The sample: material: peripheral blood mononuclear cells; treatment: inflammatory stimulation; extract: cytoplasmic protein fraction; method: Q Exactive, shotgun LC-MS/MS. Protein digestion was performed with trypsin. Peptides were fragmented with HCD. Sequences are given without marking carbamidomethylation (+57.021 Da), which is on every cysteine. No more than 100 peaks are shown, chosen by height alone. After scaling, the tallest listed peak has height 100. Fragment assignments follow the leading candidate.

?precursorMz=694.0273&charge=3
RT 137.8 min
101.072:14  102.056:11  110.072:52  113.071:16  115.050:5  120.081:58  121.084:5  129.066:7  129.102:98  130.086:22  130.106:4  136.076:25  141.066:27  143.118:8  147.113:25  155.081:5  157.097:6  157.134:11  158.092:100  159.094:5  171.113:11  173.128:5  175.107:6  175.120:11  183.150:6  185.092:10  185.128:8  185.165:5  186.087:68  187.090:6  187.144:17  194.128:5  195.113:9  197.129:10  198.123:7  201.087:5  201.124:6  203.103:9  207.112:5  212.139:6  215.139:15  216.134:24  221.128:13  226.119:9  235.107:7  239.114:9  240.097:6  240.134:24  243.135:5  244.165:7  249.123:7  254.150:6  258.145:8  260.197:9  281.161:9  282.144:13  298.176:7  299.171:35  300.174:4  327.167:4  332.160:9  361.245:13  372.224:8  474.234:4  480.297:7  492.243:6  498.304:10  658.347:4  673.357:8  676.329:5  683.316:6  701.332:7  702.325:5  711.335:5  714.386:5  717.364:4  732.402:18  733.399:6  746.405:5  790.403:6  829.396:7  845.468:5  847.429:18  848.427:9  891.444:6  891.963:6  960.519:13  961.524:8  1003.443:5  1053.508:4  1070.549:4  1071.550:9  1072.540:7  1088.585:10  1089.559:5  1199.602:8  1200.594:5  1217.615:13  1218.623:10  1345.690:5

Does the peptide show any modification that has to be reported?
No modification to report.

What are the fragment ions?
- immonium Q, 101.072
- immonium E, 102.056
- immonium H, 110.072
- immonium F, 120.081
- immonium F M+1, 121.084
- y1-H2O, 129.102
- y1-NH3, 130.086
- y1-H2O M+1, 130.106
- y1, 147.113
- internal AI-CO, 157.134
- a2, 158.092
- a2 M+1, 159.094
- internal TT-CO, 175.107
- internal TT-H2O, 185.092
- internal AI, 185.128
- b2, 186.087
- b2 M+1, 187.090
- internal IT-CO, 187.144
- internal IT-H2O, 197.129
- internal SK-H2O, 198.123
- internal TT, 203.103
- internal FS-CO, 207.112
- internal IT, 215.139
- internal SK, 216.134
- internal TF-CO, 221.128
- internal FS, 235.107
- internal HT, 239.114
- internal KE-H2O, 240.134
- internal TF, 249.123
- internal KE, 258.145
- y2, 260.197
- b3-H2O, 281.161
- b3-NH3, 282.144
- b3, 299.171
- b3 M+1, 300.174
- y3, 361.245
- y4-H2O, 480.297
- internal FSKE, 492.243
- y4, 498.304
- y11++, 673.357
- y6-H2O, 714.386
- b7-H2O, 717.364
- y6, 732.402
- y13++, 790.403
- y7, 847.429
- y7 M+1, 848.427
- y15++, 891.444
- y8, 960.519
- y8 M+1, 961.524
- y9-H2O, 1070.549
- y9-NH3, 1071.550
- y9, 1088.585
- y10-H2O, 1199.602
- y10, 1217.615
- y10 M+1, 1218.623
- y11, 1345.690

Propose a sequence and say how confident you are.
#1 NAITTFSKEQLDSFHTLK (prob. 99%)